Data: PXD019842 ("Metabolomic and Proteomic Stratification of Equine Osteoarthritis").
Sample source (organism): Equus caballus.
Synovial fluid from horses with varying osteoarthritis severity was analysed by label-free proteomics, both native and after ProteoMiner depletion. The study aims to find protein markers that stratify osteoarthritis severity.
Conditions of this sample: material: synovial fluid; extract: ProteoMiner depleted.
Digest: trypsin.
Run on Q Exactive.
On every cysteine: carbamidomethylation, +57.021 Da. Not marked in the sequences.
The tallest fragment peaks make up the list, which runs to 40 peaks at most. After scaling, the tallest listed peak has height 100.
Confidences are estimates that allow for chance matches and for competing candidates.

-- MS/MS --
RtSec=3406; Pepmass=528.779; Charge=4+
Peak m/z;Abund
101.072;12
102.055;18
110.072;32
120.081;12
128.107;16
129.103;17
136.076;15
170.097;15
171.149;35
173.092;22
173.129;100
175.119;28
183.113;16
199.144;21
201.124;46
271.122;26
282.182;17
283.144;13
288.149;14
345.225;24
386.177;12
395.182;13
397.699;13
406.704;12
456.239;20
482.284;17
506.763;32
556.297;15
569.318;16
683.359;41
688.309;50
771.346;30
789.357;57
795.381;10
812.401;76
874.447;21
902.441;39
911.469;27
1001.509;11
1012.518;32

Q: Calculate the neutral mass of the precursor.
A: Using (m/z − 1.00728) × 4, the mass is 2111.087 Da.

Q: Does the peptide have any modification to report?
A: Negative.

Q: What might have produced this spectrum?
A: MRPSTDTLVVTVENSHGLR
P(correct): 99%
Competing matches: none found

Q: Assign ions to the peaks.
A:
175.119 → y1
345.225 → y3
482.284 → y4
569.318 → y5
683.359 → y6
812.401 → y7
406.704 → y7++
911.469 → y8
456.239 → y8++
1012.518 → y9
506.763 → y9++
556.297 → y10++
288.149 → b2
688.309 → b6
789.357 → b7
395.182 → b7++
902.441 → b8
1001.509 → b9
795.381 → y7-NH3
397.699 → y7-H2O++
271.122 → b2-NH3
771.346 → b7-H2O
386.177 → b7-H2O++
874.447 → a8
171.149 → int VV-CO
173.129 → int VT-CO
183.113 → int VT-H2O
199.144 → int VV
201.124 → int VT
102.055 → E immonium
110.072 → H immonium

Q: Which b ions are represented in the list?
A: b2, b6, b7, b8 and b9.

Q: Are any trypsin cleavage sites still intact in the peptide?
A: Count: 0.

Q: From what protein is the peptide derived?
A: C4a anaphylatoxin (LOC100059239, A0A9L0R7H5), residues 167 to 185.